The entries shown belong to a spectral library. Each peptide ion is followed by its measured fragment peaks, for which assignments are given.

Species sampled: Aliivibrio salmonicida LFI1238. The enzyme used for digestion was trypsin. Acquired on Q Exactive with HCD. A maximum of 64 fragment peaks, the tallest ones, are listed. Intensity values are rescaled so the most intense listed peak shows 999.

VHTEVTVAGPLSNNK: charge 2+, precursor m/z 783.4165
110.072 200 immonium H
129.102 112 y1-H2O
147.113 54 y1
164.118 51
166.061 301
175.119 38
185.165 68
202.082 18 internal-SN
209.140 125 a2
213.160 43
220.108 228
226.118 34 internal-AGP
231.098 39 internal-TE
237.135 999 b2
239.114 119 internal-HT
244.130 32 y2-NH3
255.145 40
261.156 70 y2
268.165 31 internal-GPL
272.172 216
276.145 45
306.120 17
320.172 47 b3-H2O
330.167 16 internal-TEV
338.182 177 b3
358.173 29 y3-NH3
375.197 72 y3
378.141 38
449.214 71 b4-H2O
462.231 127 y4
467.225 145 b4
502.274 17
520.288 31
538.297 15 a5
548.283 46 b5-H2O
566.293 76 b5
625.844 17
631.319 19
649.330 64 b6-H2O
667.340 47 b6
672.369 114 y6
676.370 18
722.447 16
724.877 76 y14-H2O²⁺
725.378 102 y14-H2O²⁺ M+1
729.388 196 y7
733.881 62 y14²⁺
738.381 15
748.399 65 b7-H2O
766.405 39 b7
774.411 110 precursor-H2O²⁺
800.426 200 y8
819.436 31 b8-H2O
837.446 39 b8
894.467 38 b9
899.492 69 y9
1000.543 157 y10
1023.552 30
1099.612 92 y11
1228.652 71 y12
1232.588 15
1311.692 55 y13-H2O
1329.699 191 y13
1351.737 19
Match confidence: 99%

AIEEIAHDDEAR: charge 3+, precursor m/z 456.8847
102.055 71 immonium E
110.072 270 immonium H
112.087 21 immonium R-NH3
114.091 16
116.071 16
120.081 21
129.066 22
129.102 97
130.086 29
136.076 35
147.113 35
157.133 999 a2
158.092 23 y1-NH3
159.091 35
169.133 58
175.119 111 y1
181.108 32 internal-AH-CO
185.128 175 b2
192.077 25
195.076 33
197.128 43
209.103 66 internal-AH
213.087 25
215.139 80 internal-IE-CO
229.129 15 y2-NH3
231.097 107 internal-EE-CO
241.082 72 internal-EE-H2O
243.134 42 internal-IE
246.156 229 y2
253.093 25 internal-HD
259.092 236 internal-EE
261.633 14
271.122 14
288.149 44
297.170 173
311.168 31
326.170 31
354.165 44 internal-IEE-H2O
360.702 14
368.119 14 internal-HDD
371.659 217 y6²⁺
372.177 26 internal-IEE
375.198 92 y3
389.657 14
407.177 135 y7²⁺
425.207 78 b4-H2O
439.156 12 internal-AHDD
463.720 71 y8²⁺
490.226 84 y4
519.236 59 y9-H2O²⁺
528.240 34 y9²⁺
534.266 16
538.298 13
568.200 24
583.756 117 y10-H2O²⁺
587.292 19
592.763 101 y10²⁺
605.252 193 y5
686.361 36
742.310 179 y6
750.359 16
792.316 14
813.347 151 y7
926.431 30 y8
Match confidence: 99%